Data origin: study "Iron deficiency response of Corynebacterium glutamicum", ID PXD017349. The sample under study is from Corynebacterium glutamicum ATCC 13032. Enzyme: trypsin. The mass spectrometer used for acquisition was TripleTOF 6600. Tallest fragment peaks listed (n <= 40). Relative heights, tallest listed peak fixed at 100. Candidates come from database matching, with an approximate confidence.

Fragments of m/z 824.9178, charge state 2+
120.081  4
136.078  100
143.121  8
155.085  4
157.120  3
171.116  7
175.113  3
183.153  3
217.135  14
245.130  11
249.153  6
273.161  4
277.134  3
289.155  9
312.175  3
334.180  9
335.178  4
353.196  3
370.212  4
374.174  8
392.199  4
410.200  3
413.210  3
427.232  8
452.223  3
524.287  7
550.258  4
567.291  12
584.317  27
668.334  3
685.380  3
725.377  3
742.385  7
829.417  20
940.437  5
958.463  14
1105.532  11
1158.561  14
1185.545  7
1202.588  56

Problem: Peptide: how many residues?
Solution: Length: 16 residues.

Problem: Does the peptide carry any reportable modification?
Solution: No modifications to list.

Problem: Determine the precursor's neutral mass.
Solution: The neutral mass is 1647.821 Da, from (m/z − 1.00728) × 2.

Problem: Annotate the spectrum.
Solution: 584.317 (y6), 742.385 (y8), 829.417 (y9), 958.463 (y10), 1105.532 (y11), 1202.588 (y12), 171.116 (b2), 334.180 (b3), 413.210 (y4-NH3), 567.291 (y6-NH3), 668.334 (y7-NH3), 1185.545 (y12-NH3), 217.135 (int(PF-CO)), 245.130 (int(PF)), 374.174 (int(PFE)), 120.081 (immonium F), 136.078 (immonium Y)

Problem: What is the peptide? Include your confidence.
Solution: GLYLPFESGTPGPTGR
Conf.: confident
Other contenders: none close